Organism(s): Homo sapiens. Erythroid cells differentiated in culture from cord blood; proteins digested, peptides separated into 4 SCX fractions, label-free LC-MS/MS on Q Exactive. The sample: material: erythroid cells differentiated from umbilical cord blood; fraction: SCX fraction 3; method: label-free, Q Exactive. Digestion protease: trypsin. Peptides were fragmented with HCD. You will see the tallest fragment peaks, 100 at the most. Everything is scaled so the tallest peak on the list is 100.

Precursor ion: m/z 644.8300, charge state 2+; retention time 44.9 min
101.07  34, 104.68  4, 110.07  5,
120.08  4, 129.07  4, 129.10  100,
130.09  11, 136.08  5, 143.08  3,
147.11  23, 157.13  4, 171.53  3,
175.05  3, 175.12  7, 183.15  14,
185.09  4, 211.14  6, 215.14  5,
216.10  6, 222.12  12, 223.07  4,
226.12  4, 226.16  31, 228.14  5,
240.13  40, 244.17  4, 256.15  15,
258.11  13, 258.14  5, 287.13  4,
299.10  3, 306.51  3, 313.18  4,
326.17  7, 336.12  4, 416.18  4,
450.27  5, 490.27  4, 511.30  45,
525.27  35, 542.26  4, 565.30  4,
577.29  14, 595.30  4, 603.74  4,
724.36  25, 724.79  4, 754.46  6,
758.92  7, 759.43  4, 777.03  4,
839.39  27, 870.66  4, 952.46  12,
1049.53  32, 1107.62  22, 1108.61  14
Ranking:
1. (pyro)-QKPLDFSTNQK (prob. 99%)
Mods: cyclisation to pyroglutamate on the N-terminus
Elemental formula: C57H89N15O19
Share of listed intensity explained: 57%
Bond coverage: 7 of 10
From protein: WD repeat and HMG-box DNA-binding protein 1 (WDHD1, O75717)
Stretches of unproven order: Q1-K2, T8-Q10
Assignments:
mz,ion
101.07,immonium Q
120.08,immonium F
129.10,y(1)-H2O
130.09,y(1)-NH3
147.11,y(1)
222.12,b(2)-H2O
240.13,b(2)
258.14,y(2)-NH3
326.17,int. PLD
450.27,b(4)
490.27,y(4)
525.27,y(9) 2+
565.30,b(5)
577.29,y(5)
724.36,y(6)
839.39,y(7)
952.46,y(8)
1049.53,y(9)